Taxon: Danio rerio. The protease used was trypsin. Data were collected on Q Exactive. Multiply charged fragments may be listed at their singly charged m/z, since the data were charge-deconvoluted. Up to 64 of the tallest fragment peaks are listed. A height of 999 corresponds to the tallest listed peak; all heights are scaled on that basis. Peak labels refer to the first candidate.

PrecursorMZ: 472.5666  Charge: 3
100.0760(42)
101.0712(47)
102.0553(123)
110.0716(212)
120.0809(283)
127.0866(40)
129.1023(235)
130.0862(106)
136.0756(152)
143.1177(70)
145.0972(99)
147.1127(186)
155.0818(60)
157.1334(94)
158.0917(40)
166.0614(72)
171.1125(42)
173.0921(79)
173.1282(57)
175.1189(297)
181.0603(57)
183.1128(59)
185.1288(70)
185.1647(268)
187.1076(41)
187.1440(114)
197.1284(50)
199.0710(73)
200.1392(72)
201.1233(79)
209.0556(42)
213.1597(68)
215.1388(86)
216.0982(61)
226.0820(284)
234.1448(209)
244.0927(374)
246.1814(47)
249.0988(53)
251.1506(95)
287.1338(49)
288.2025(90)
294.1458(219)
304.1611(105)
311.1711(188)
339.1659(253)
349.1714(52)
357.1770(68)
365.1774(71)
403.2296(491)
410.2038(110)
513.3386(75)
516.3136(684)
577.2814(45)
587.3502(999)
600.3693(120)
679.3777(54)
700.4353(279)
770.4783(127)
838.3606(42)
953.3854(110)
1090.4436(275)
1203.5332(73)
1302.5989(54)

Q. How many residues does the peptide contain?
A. Its length is 12 residues.

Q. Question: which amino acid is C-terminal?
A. It is lysine (K).

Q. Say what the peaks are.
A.
110.0716,immonium H
129.1023,y1-18
130.0862,y1-17
147.1127,y1
185.1647,a2
213.1597,b2
234.1448,y2
349.1714,y3
577.2814,y5
838.3606,y7
953.3854,y8
1090.4436,y9
1203.5332,y10
1302.5989,y11

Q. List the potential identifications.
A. LVIHDC[+57.0215]TLDDSK
Match confidence: high, 99%

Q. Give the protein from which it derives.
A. Titin isoform X1 (ttn.2, A0AC58GHF7), residues 10980 to 10991.

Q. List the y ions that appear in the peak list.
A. y1, y2, y3, y5, y7, y8, y9, y10 and y11.

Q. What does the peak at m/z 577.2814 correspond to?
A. The signal at m/z 577.2814 corresponds to y5, namely the last 5 residues (LDDSK), charge 1+.

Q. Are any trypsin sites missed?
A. Zero.